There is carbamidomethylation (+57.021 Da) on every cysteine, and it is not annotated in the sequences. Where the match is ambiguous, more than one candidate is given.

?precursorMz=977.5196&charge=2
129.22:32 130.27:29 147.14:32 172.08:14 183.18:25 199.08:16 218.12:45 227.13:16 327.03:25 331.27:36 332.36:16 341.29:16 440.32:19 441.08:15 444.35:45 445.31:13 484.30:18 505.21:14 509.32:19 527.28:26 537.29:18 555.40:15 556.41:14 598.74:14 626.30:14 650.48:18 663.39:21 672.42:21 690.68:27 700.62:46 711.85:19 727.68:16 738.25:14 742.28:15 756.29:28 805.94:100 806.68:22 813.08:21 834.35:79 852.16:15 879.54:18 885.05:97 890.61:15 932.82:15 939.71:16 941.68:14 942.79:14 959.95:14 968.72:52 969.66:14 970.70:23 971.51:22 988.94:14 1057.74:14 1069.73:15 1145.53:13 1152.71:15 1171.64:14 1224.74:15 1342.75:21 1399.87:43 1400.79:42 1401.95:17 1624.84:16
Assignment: ADTGPIGGDLSHEFIILAK (99%)
Modified residues: none
Chemical formula: C88H140N22O28
Precursor mass error: +2.0 ppm
Bonds covered: 10 of 18
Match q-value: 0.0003
From protein: Proline--tRNA ligase (proS, A9W1L5)
Residues: 197-215
Taxon: Methylorubrum extorquens
Precursor neutral mass: 1953.025 Da
Fragment ions: 147.14: y1; 218.12: y2; 331.27: y3; 444.35: y4; 970.70: y8; 1057.74: y9; 1342.75: y12; 1399.87: y13; 700.62: y13 2+; 805.94: y15 2+; 834.35: y16 2+; 555.40: b6; 129.22: y1-H2O; 1152.71: y10-H2O; 537.29: b6-H2O; 879.54: b10-H2O; 527.28: a6; 968.72: prec-H2O 2+; 445.31: y4 isotope; 1400.79: y13 isotope

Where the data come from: Sample organism: Methylorubrum extorquens PA1. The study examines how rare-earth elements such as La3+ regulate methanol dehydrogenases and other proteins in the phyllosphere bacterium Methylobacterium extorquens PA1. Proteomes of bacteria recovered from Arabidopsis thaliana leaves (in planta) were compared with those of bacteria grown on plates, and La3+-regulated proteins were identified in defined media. Conditions of this sample: strain: PA1; material: bacterial cells. The digest was prepared with trypsin. Which instrument and fragmentation? Orbitrap Fusion and HCD. Fragment masses are of low resolution, good to about 0.5 m/z.